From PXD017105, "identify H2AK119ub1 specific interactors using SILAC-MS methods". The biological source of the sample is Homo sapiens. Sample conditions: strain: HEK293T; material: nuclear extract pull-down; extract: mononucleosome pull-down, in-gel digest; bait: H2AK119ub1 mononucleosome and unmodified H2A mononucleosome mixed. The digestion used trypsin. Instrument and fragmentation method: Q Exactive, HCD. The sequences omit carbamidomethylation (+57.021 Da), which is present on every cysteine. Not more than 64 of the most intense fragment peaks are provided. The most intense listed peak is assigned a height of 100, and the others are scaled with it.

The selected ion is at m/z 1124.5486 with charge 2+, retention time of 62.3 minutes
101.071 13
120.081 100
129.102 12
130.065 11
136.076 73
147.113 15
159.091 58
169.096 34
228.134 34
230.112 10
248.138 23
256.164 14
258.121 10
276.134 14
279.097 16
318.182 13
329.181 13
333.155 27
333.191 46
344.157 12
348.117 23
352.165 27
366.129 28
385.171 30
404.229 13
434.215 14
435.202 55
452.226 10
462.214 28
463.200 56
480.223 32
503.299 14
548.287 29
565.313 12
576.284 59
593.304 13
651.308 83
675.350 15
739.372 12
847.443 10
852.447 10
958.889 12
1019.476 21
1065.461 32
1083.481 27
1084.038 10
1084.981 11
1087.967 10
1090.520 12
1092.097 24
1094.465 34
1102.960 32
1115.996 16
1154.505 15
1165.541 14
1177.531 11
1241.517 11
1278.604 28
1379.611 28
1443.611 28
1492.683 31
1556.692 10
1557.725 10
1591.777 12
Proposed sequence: QFGFIVLTTSAGIM(ox)DHEEAR(+10) (confidence 85%)
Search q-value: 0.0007
Residues whose order the peaks leave open: Q1-F2, V6-S10, G12-D15, H16-E18, A19-R20
Explained peaks:
256.16,y2
651.31,y5
1083.48,y9
1154.51,y10
276.13,b2
333.16,b3
480.22,b4
593.30,b5
1019.48,y9-CH4SO
1065.46,y9-H2O
1090.52,y10-CH4SO
258.12,b2-H2O
462.21,b4-H2O
463.20,b4-NH3
576.28,b5-NH3
675.35,b6-NH3
101.07,a1
248.14,a2
452.23,a4
565.31,a5
318.18,int. GFI
329.18,int. SAGI
352.17,int. FGF
120.08,F immonium